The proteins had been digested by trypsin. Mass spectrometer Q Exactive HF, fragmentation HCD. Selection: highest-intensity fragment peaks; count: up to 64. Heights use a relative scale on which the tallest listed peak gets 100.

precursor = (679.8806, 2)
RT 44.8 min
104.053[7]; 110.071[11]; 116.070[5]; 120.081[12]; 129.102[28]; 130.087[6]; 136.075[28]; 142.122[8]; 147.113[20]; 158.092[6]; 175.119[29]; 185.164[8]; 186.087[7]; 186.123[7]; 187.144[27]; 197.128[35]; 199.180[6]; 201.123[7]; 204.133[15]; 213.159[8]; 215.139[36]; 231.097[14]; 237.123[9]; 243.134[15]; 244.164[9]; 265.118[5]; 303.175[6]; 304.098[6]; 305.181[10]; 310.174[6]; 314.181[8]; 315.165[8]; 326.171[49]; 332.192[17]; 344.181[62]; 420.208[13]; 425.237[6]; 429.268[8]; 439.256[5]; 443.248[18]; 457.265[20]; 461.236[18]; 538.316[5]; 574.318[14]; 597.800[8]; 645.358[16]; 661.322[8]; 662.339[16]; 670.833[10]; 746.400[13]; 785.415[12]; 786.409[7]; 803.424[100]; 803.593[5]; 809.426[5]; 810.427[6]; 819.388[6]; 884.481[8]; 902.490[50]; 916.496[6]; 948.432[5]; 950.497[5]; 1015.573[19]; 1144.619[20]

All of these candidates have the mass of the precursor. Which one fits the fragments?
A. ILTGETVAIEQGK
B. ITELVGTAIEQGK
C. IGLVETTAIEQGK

B; ITELVGTAIEQGK. How many b and y ions match? 6 for A, 14 for B and 7 for C.

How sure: near certain
What each peak is: 147.113 is y1, 204.133 is y2, 332.192 is y3, 461.236 is y4, 574.318 is y5, 645.358 is y6, 746.400 is y7, 803.424 is y8, 902.490 is y9, 1015.573 is y10, 1144.619 is y11, 215.139 is b2, 344.181 is b3, 457.265 is b4, 129.102 is y1-H2O, 130.087 is y1-NH3, 186.123 is y2-H2O, 315.165 is y3-NH3, 314.181 is y6-H2O++, 785.415 is y8-H2O, 884.481 is y9-H2O, 197.128 is b2-H2O, 326.171 is b3-H2O, 439.256 is b4-H2O, 538.316 is b5-H2O, 187.144 is a2, 429.268 is a4, 158.092 is int. QG-CO, 185.164 is int. LV-CO, 186.087 is int. QG, 213.159 is int. LV, 231.097 is int. TE, 243.134 is int. EL, 443.248 is int. TELV